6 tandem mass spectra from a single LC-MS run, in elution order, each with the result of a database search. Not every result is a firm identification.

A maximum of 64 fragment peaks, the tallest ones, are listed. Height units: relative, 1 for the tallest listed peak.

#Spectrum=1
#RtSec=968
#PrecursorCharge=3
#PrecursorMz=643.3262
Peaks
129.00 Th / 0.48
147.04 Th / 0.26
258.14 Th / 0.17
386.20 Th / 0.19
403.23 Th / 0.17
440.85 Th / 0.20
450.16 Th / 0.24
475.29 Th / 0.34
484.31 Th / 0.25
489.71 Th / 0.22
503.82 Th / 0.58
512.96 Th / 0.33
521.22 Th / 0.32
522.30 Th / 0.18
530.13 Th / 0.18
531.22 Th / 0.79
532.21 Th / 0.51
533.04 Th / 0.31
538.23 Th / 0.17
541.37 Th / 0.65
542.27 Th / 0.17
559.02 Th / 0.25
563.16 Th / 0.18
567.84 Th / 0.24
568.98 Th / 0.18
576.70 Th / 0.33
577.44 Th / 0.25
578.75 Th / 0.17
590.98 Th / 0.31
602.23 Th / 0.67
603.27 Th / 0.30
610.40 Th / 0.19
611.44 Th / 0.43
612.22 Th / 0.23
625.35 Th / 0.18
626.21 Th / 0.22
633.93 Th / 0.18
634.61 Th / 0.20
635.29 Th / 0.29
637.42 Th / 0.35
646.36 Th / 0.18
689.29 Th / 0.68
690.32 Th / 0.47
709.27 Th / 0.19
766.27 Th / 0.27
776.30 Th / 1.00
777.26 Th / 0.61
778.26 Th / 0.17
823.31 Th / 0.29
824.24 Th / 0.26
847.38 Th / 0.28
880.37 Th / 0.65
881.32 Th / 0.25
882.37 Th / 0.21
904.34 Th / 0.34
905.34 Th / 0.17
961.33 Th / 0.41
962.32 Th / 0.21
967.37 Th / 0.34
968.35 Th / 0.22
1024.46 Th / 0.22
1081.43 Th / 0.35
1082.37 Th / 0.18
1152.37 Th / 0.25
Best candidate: RPPVASTGGGSGGASSAGAQQK
Probability correct: 0.99
Alternatives: none found
PTMs: none
Elemental formula: C77H130N28O30
Precursor neutral mass: 1926.957 Da
Marked peaks: a(1) or y(1)-H2O at 129.00, y(1) at 147.04, y(3) at 403.23, b(10)(2+) at 440.85, b(4) at 450.16, b(11)-H2O(2+) at 475.29, b(11)(2+) at 484.31, b(12)-H2O(2+) at 503.82, b(12)(2+) at 512.96, b(5) at 521.22, y(5) at 531.22, b(13)(2+) at 541.37, b(14)-H2O(2+) at 567.84, b(14)(2+) at 576.70, y(6) at 602.23, y(6) isotope at 603.27, y(15)(2+) at 610.40, b(15)-H2O(2+) at 611.44, precursor-H2O(3+) at 637.42, y(7) at 689.29, b(7) at 709.27, b(8) at 766.27, y(8) at 776.30, y(8) isotope at 777.26, b(9) at 823.31, y(9) at 847.38, b(10) at 880.37, b(10) isotope at 881.32, y(10) at 904.34, y(10) isotope at 905.34, y(11) at 961.33, y(11) isotope at 962.32, b(11) at 967.37, b(11) isotope at 968.35, b(12) at 1024.46, b(13) at 1081.43, b(13) isotope at 1082.37, b(14) at 1152.37

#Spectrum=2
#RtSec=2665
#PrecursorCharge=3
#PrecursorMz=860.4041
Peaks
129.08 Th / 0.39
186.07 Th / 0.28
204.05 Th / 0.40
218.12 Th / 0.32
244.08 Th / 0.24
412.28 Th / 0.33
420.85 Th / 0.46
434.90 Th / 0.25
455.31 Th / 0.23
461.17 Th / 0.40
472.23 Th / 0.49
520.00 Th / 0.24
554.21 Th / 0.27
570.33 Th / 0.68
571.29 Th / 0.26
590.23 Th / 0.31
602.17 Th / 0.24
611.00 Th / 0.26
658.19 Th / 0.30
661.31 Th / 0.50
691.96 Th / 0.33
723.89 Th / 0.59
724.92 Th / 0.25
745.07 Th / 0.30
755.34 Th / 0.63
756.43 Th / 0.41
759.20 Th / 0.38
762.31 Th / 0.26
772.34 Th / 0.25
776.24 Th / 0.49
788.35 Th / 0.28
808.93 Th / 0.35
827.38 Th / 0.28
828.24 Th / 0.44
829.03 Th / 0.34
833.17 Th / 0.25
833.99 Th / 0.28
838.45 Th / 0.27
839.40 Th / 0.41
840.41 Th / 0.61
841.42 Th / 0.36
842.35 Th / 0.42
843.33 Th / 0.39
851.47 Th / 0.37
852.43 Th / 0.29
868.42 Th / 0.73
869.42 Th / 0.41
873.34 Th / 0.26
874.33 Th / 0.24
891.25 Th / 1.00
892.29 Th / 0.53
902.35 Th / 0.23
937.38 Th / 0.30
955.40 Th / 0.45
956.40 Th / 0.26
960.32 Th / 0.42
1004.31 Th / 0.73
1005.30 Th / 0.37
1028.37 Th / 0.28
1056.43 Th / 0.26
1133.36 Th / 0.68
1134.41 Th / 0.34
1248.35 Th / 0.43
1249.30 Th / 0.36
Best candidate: (cam)-RKLDGQISTM(ox)QDELDDAENEAK
Probability correct: 0.55
Alternatives: RKLD(cam)GQISTM(ox)QDELDDAENEAK - 0.10
Precursor neutral mass: 2578.190 Da
Marked peaks (best match): a(1) at 186.07, y(2) at 218.12, b(7)(2+) at 434.90, b(3) at 455.31, y(4) at 461.17, b(4) at 570.33, b(4) isotope at 571.29, y(5) at 590.23, b(10)(2+) or b(15)(3+) at 602.17, y(6) at 661.31, b(12)(2+) at 723.89, b(19)(3+) at 745.07, b(6) at 755.34, y(13)(2+) at 762.31, y(7) at 776.24, b(13)(2+) at 788.35, b(7) at 868.42, b(7) isotope at 869.42, y(8)-H2O at 873.34, y(8) at 891.25, y(8) isotope at 892.29, b(15)(2+) at 902.35, b(8)-H2O at 937.38, b(8) at 955.40, b(8) isotope at 956.40, b(16)(2+) at 960.32, y(9) at 1004.31, b(9) at 1056.43, y(10) at 1133.36, y(10) isotope at 1134.41, y(11) at 1248.35, y(11) isotope at 1249.30

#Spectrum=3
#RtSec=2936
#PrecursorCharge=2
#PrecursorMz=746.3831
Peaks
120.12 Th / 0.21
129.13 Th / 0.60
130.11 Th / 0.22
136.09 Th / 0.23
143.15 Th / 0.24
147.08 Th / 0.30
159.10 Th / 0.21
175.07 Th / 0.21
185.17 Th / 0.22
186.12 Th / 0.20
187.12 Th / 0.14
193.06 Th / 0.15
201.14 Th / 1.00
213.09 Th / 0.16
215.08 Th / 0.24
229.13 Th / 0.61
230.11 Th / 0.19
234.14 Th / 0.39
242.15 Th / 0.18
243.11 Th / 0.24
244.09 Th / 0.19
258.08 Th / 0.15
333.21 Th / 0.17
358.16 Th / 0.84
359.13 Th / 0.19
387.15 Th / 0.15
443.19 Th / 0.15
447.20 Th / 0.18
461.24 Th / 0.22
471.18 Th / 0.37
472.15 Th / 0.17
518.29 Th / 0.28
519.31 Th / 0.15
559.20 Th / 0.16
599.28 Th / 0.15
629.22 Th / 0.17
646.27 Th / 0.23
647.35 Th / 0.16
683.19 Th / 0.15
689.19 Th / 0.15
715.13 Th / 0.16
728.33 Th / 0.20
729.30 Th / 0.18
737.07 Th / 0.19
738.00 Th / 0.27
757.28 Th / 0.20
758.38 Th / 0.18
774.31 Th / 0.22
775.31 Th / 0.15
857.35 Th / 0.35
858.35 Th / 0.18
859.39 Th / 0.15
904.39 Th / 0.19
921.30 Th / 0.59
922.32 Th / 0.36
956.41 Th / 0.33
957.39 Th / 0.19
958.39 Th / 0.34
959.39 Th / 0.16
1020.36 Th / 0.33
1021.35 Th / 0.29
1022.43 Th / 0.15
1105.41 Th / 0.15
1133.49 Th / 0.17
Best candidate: DIELVM(ox)QQANVSK picked at isotope +1
Probability correct: 0.99
Alternatives: none found
PTMs: oxidation on M6
Elemental formula: C62H107N17O23S
From protein: NAC-A/B domain-containing protein (A0A913XP15)
Organism: Exaiptasia diaphana
Precursor neutral mass: 1490.752 Da (M+1 peak)
Marked peaks: y(1)-H2O at 129.13, y(1) at 147.08, a(2) at 201.14, b(2) at 229.13, y(2) at 234.14, y(3) at 333.21, b(3) at 358.16, b(3) isotope at 359.13, a(4) at 443.19, y(4) at 447.20, y(8)(2+) at 461.24, b(4) at 471.18, y(5) at 518.29, y(6) at 646.27, precursor-H2O(2+) at 737.07, y(7) at 774.31, y(8)-NH3 at 904.39, y(8) at 921.30, y(8) isotope at 922.32, b(8)-NH3 at 956.41, b(8)-NH3 isotope at 957.39, y(9) at 1020.36, y(10) at 1133.49

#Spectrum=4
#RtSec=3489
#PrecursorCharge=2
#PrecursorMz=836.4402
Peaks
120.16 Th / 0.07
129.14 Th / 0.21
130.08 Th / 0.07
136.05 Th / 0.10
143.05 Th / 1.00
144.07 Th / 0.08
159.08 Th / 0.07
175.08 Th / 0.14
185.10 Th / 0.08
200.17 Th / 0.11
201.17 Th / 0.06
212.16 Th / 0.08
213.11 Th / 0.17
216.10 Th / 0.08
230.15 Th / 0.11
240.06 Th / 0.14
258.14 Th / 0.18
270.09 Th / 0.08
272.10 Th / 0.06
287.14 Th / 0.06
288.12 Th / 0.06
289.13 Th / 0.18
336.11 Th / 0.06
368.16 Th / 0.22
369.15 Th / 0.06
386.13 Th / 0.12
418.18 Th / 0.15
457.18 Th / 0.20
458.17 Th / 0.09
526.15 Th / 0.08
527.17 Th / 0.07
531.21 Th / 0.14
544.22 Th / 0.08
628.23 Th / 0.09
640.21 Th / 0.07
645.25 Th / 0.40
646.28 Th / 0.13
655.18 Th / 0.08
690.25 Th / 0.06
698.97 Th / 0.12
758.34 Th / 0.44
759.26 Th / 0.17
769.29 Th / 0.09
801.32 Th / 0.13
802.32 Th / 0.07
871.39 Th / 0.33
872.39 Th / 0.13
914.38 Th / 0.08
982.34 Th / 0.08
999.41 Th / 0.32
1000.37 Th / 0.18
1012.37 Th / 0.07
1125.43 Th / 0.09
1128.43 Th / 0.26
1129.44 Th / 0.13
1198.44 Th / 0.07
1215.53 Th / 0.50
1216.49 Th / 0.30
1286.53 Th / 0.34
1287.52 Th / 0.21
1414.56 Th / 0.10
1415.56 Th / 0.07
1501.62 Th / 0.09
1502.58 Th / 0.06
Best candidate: (cam)-LSQASEQIINLENR
Probability correct: 0.85
Alternatives: none found
PTMs: carbamidomethylation on the N-terminus
Elemental formula: C69H118N22O26
From protein: Uncharacterized protein (A0A913WWE5)
Organism: Exaiptasia diaphana
Precursor neutral mass: 1670.866 Da
Marked peaks: a(1) at 143.05, y(1) at 175.08, a(2) at 230.15, b(2)-H2O at 240.06, b(2) at 258.14, y(2)-NH3 at 272.10, y(2) at 289.13, b(3)-H2O at 368.16, b(3) at 386.13, y(3) at 418.18, b(4) at 457.18, b(5)-H2O at 526.15, y(4) at 531.21, b(5) at 544.22, y(5)-NH3 at 628.23, y(5) at 645.25, y(5) isotope at 646.28, b(6)-H2O at 655.18, y(12)-H2O(2+) at 698.97, y(6) at 758.34, y(6) isotope at 759.26, b(7) at 801.32, b(7) isotope at 802.32, y(7) at 871.39, y(7) isotope at 872.39, b(8) at 914.38, y(8)-NH3 at 982.34, y(8) at 999.41, y(8) isotope at 1000.37, y(9) at 1128.43, y(9) isotope at 1129.44, y(10)-NH3 at 1198.44, y(10) at 1215.53, y(10) isotope at 1216.49, y(11) at 1286.53, y(11) isotope at 1287.52, y(12) at 1414.56, y(12) isotope at 1415.56, y(13) at 1501.62, y(13) isotope at 1502.58

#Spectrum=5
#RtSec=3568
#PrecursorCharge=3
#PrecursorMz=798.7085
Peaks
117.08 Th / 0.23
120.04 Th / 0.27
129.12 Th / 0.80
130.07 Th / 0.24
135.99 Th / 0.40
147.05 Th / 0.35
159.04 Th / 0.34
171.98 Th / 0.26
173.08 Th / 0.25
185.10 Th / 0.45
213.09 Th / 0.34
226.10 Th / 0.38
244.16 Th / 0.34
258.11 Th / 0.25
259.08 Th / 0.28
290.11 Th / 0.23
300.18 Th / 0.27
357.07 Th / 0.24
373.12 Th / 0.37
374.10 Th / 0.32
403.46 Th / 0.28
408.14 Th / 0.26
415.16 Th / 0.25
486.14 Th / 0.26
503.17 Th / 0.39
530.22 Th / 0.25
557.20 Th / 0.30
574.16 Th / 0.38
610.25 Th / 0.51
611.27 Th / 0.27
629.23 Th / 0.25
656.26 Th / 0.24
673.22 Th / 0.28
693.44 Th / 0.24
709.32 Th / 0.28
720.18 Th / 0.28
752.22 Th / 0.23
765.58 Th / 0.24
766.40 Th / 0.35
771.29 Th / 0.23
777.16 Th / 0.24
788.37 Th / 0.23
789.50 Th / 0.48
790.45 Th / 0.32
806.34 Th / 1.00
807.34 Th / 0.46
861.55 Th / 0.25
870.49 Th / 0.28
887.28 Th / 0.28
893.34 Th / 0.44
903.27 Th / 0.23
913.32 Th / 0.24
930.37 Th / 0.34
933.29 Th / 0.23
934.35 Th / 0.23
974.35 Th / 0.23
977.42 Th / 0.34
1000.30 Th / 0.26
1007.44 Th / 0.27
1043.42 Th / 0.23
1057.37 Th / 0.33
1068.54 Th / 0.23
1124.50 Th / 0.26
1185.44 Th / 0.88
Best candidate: (cam)-SNDEAVKELTENNSPVSDFNK
Probability correct: 0.45
Alternatives: SND(cam)EAVKELTENNSPVSDFNK - 0.20
Precursor neutral mass: 2393.104 Da
Marked peaks (best match): a(1) at 117.08, imm F at 120.04, y(1)-H2O at 129.12, y(1) at 147.05, b(2) at 259.08, b(3)-NH3 at 357.07, y(3) at 408.14, b(4)-NH3 at 486.14, b(4) at 503.17, b(5)-NH3 at 557.20, b(5) at 574.16, y(5) at 610.25, y(5) isotope at 611.27, b(6)-NH3 at 656.26, b(6) at 673.22, y(6) at 709.32, y(7)-H2O or y(14)-H2O(2+) at 788.37, y(7) at 806.34, y(7) isotope at 807.34, y(15)(2+) at 861.55, y(8) at 893.34, b(8)-NH3 at 913.32, b(8) at 930.37, y(9) at 1007.44, b(9) at 1043.42, y(19)(2+) at 1068.54, b(20)(2+) at 1124.50

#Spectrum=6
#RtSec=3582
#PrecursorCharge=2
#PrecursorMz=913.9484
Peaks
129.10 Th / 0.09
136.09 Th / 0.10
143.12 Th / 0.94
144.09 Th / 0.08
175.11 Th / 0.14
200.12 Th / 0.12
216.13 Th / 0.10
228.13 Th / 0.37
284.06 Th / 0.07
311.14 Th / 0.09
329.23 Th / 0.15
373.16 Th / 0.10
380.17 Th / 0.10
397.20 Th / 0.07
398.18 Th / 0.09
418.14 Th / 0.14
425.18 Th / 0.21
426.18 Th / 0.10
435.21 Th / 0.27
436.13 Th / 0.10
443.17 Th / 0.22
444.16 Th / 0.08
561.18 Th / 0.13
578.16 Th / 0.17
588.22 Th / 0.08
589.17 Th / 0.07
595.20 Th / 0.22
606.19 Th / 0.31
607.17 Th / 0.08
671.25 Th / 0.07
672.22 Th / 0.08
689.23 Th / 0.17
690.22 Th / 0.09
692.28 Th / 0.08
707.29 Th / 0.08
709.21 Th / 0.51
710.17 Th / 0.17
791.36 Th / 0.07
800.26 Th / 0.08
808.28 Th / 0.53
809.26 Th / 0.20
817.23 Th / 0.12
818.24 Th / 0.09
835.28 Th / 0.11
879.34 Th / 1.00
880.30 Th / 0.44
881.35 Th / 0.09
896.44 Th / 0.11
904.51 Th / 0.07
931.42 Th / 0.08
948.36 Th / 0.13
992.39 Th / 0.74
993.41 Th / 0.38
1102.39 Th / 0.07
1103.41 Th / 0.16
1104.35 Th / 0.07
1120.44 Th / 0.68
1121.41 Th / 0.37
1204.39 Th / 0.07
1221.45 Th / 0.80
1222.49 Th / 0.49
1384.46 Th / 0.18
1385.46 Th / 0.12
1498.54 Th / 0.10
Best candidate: (cam)-LGTNYTQLAVNC(cam)PYR
Probability correct: 0.25
Alternatives: none found
Precursor neutral mass: 1825.882 Da
Marked peaks: imm Y at 136.09, a(1) at 143.12, y(1) at 175.11, a(2) at 200.12, b(2) at 228.13, b(3)-H2O at 311.14, b(3) at 329.23, y(3)-NH3 at 418.14, b(4)-H2O at 425.18, y(3) at 435.21, y(3) isotope at 436.13, b(4) at 443.17, b(4) isotope at 444.16, y(9)(2+) at 561.18, y(4)-NH3 or a(5) at 578.16, b(5)-H2O at 588.22, y(4) at 595.20, b(5) at 606.19, b(5) isotope at 607.17, b(6)-H2O at 689.23, y(5)-NH3 at 692.28, b(6) at 707.29, y(5) at 709.21, y(5) isotope at 710.17, y(13)(2+) at 800.26, y(6) at 808.28, y(6) isotope at 809.26, b(7)-H2O at 817.23, b(7) at 835.28, y(7) at 879.34, y(7) isotope at 880.30, b(8)-NH3 at 931.42, b(8) at 948.36, y(8) at 992.39, y(8) isotope at 993.41, y(9)-H2O at 1102.39, y(9)-NH3 at 1103.41, y(9)-NH3 isotope at 1104.35, y(9) at 1120.44, y(9) isotope at 1121.41, y(10) at 1221.45, y(10) isotope at 1222.49, y(11) at 1384.46, y(11) isotope at 1385.46, y(12) at 1498.54

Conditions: The sample was taken from Exaiptasia diaphana. Digest: trypsin. Mass spectrometer: Orbitrap Fusion Lumos. Fragmentation method: HCD. The fragment scans are low resolution (about ±0.5 m/z).